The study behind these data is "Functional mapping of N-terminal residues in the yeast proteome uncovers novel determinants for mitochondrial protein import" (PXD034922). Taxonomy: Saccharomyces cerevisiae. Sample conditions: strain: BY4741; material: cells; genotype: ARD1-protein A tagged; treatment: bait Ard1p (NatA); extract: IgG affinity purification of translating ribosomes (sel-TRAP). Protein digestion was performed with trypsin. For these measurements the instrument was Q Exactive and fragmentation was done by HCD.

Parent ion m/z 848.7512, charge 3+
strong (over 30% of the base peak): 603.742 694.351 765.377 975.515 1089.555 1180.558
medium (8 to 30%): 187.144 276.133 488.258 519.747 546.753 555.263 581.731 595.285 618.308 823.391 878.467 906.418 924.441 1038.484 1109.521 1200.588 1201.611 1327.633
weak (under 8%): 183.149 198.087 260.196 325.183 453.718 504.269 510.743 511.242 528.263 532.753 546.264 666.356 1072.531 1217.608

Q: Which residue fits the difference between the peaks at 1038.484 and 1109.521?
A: Delta = 71.037; match: alanine (A) (residue mass 71.037).

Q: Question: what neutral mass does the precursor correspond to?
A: 2543.232 Da, found by subtracting 1.00728 from the m/z and multiplying the difference by 3.

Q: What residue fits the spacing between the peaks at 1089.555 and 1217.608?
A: Observed difference: 128.053. Matching residue: glutamine (Q). Residue mass: 128.059.

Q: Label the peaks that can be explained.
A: 975.515 [y8]; 1180.558 [b11]; 1089.555 [y9]; 765.377 [y6]; 694.351 [b6]; 555.263 [b10^2]; 276.133 [internal-FQ]; 618.308 [y5]; 823.391 [b7]; 488.258 [y8^2]; 924.441 [b8]; 595.285 [b5]; 1200.588 [y10-17]; 1109.521 [b10]; 519.747 [b9^2]; 187.144 [a2]; 1038.484 [b9]; 878.467 [y7]; 1327.633 [b12]; 546.753 [b10-17^2]; 511.242 [b9-18^2 isotope]; 1072.531 [y9-17]; 510.743 [b9-18^2]; 453.718 [b8-18^2]; 1217.608 [y10]; 504.269 [y4]; 546.264 [b10-18^2]; 260.196 [y2]; 666.356 [a6]; 325.183 [b3-18]

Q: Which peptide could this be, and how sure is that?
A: {"TIQHDVETNAAFQNPLFNDELK": "99%"}

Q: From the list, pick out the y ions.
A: y2, y4, y5, y6, y7, y8, y9 and y10.